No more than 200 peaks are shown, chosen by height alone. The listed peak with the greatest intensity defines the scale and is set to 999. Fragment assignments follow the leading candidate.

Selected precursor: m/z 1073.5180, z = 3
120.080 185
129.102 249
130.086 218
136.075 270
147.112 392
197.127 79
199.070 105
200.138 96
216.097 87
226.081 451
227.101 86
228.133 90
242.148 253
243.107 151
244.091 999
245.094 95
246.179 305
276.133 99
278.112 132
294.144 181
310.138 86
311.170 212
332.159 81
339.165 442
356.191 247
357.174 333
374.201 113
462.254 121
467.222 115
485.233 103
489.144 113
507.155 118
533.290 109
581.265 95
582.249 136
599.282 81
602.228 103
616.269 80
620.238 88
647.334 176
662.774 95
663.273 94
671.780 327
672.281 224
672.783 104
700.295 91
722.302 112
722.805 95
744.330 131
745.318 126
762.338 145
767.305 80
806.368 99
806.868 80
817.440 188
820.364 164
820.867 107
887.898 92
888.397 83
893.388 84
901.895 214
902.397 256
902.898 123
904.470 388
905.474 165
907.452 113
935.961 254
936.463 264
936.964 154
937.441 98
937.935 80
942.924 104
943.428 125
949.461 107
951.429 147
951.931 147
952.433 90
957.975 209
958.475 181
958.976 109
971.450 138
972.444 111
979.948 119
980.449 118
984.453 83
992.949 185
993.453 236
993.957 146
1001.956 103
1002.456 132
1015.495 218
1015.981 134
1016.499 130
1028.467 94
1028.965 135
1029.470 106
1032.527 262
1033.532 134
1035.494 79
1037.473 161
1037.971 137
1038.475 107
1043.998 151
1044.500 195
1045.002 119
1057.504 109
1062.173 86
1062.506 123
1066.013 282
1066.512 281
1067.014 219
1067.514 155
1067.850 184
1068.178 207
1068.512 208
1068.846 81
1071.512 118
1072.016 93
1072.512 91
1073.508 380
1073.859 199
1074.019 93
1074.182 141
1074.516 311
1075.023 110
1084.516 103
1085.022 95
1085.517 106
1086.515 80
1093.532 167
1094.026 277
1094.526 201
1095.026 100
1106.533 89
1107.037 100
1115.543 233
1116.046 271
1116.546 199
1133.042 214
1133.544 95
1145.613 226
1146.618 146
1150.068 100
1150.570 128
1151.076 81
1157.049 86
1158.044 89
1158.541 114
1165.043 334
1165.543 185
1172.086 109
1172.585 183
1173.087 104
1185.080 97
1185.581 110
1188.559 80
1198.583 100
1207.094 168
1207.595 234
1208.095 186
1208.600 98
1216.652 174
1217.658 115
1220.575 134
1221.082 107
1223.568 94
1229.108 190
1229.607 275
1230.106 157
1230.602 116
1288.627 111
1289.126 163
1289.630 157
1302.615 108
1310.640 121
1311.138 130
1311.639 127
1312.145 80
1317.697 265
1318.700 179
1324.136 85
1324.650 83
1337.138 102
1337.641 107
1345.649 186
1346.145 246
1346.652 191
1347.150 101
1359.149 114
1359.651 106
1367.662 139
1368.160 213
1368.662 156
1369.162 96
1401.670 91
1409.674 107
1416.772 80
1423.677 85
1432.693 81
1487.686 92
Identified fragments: no assignments
Best hit: no reliable match
Observed mass: 3217.532 Da

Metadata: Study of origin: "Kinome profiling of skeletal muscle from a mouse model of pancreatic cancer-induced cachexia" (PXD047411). The specimen is from Mus musculus. The study examines how pancreatic cancer-induced cachexia changes the active kinome of skeletal muscle. Mice received orthotopic pancreatic cancer cells or a sham surgery. Quadriceps muscle was collected when tumour-bearing mice showed cachexia and was profiled by kinase inhibitor bead enrichment and LC-MS/MS. Experimental condition: strain: C57BL/6J; material: quadriceps muscle; extract: multiplexed kinase inhibitor bead enrichment. Enzymatic digestion was performed using trypsin. The mass spectrometer used was Q Exactive HF, with HCD as the fragmentation method.